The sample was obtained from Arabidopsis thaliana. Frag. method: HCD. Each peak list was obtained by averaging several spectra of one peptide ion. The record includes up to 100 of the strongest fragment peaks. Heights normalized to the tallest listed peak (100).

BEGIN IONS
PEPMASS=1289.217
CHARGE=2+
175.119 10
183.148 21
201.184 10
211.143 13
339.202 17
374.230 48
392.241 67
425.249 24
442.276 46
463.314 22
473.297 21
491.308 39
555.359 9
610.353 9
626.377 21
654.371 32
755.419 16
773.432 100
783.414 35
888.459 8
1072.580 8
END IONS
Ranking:
- [iTRAQ8plex]-SVYEPLQTGLIAIDSMIPIGR	0.99
Bond coverage: 10 of 20; Organism: Arabidopsis thaliana; Order taken from the database: P5-I11, A12-I13, S15-M16, P18-G20
Explained peaks: [(175.119, "y1"), (183.148, "internal PL-28"), (211.143, "internal PL"), (339.202, "internal PLQ"), (392.241, "b1"), (425.249, "y4-17"), (442.276, "y4"), (463.314, "a2"), (473.297, "b2-18"), (491.308, "b2"), (555.359, "y5"), (610.353, "internal PLQTGL"), (626.377, "a3"), (654.371, "b3"), (755.419, "y7-18"), (773.432, "y7"), (783.414, "b4"), (888.459, "y8"), (1072.580, "y10")]